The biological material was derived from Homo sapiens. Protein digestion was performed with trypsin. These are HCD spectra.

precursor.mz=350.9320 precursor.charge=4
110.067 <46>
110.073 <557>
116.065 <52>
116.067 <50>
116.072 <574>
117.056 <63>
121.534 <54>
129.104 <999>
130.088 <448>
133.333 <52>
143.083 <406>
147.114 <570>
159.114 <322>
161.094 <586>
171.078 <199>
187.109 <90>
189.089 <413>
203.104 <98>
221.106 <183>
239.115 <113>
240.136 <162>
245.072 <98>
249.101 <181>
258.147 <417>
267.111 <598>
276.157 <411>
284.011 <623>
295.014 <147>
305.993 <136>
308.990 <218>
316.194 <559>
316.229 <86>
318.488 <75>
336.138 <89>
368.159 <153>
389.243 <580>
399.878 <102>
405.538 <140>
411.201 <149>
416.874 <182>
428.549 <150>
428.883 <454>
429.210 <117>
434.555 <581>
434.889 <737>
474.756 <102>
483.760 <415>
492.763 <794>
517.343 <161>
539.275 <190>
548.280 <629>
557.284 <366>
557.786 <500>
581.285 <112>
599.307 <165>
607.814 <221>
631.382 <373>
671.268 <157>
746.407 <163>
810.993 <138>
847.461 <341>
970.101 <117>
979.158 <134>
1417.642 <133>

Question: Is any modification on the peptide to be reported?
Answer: Yes (deamidation on N7).

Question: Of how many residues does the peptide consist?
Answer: Peptide length = 12 residues.

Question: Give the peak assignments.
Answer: y1 +K 147.114 | y2 +E 276.157 | y3 +I 389.243 | y4 +K 517.343 | y5 +N 631.382 | y5++ 316.194 | y6 +N(deam) 746.407 | y7 +T 847.461 | y8++ +H 492.763 | y9++ +E 557.284 | y10++ +T 607.814 | y10+++ 405.538 | y11+++ +S 434.555 | b2 +VS 187.109 | y1-H2O 129.104 | y1-NH3 130.088 | y2-H2O 258.147 | y8-H2O++ 483.760 | y9-H2O++ 548.280 | a2 159.114 | internal-ST-CO 161.094 | internal-ST-H2O 171.078 | internal-ST 189.089 | internal-HT-H2O 221.106 | internal-HT 239.115 | internal-EH-H2O 249.101 | internal-EH 267.111 | internal-TEH 368.159 | imm H 110.073 | y11+++ isotope 434.889 | y9++ isotope 557.786

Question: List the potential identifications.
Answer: VSTEHTN(deam)NKIEK
Confidence: very high